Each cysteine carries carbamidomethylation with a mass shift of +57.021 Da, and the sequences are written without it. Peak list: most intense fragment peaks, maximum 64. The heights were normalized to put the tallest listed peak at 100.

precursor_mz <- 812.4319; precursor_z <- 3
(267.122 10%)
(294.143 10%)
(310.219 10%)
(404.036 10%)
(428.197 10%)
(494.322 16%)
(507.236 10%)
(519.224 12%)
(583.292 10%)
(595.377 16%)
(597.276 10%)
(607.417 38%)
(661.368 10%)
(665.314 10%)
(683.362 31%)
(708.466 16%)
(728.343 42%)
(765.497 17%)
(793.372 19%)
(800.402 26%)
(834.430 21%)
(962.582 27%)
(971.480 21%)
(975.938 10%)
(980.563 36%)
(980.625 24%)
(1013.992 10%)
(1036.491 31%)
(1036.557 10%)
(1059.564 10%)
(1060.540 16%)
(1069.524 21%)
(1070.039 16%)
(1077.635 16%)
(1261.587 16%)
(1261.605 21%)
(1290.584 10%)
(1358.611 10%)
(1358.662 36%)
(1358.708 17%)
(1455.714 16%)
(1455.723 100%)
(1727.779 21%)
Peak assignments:
* 607.42 = b6
* 708.47 = b7
* 765.50 = b8
* 834.43 = y8
* 962.58 = b11-H2O
* 971.48 = y20++
* 980.56 = b11
* 1036.49 = y10
* 1060.54 = y22-H2O++
* 1069.52 = y22++
* 1077.64 = b12
* 1261.61 = y12
* 1358.66 = y13
* 1455.71 = y14
ID: ALLPVITGAGSPPPQSDSSTDGLVR (0.90)
Modifications: none; Monoisotopic mass: 2434.2704 Da; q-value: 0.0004; Measured neutral mass: 2434.274 Da; Residues the ladder does not order: A1-L3, P4-V5, A9-S11, P14-Q15, S16-D17, S18-R25

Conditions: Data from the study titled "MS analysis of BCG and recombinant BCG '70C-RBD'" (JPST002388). Experimental condition: organism: Mycobacterium bovis BCG; medium: Sauton medium; extract: SDS-PAGE gel band, in-gel trypsin digest. Digestion: trypsin. MS/MS acquired on TripleTOF 5600.